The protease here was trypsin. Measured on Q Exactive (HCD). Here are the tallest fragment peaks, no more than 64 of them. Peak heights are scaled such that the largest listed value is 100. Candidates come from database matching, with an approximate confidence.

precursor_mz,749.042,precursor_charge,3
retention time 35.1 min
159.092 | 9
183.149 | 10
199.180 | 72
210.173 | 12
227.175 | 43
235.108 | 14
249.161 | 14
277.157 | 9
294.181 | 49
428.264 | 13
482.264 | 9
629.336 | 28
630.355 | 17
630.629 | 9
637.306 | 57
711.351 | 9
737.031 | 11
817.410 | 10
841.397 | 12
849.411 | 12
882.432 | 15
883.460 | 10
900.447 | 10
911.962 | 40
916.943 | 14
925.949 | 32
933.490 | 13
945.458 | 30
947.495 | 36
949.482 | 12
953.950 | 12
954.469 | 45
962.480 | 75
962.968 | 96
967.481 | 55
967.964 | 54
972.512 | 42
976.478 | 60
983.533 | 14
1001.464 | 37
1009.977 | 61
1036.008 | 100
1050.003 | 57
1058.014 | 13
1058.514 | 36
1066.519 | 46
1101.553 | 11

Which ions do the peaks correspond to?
{"y2 +FK": 294.18, "y4 +ST": 482.26, "y7 +PMM": 841.40, "y10++ +ERF": 637.31, "y15++": 945.46, "y16++ +E": 1009.98, "y17++ +L": 1066.52, "y17+++": 711.35, "b2 +IL": 227.18, "b8": 972.51, "b9 +E": 1101.55, "b10++ +R": 629.34, "b14++": 882.43, "b15++ +S": 925.95, "b16++ +T": 976.48, "b17++ +F": 1050.00, "y2-NH3": 277.16, "y16-NH3++": 1001.46, "y17-NH3++": 1058.01, "b15-H2O++": 916.94, "b16-H2O++": 967.48, "b16-NH3++": 967.96, "a2": 199.18, "int SF": 235.11}

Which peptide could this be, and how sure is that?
{"ILESFRPEERFPMMSTFK": 0.99}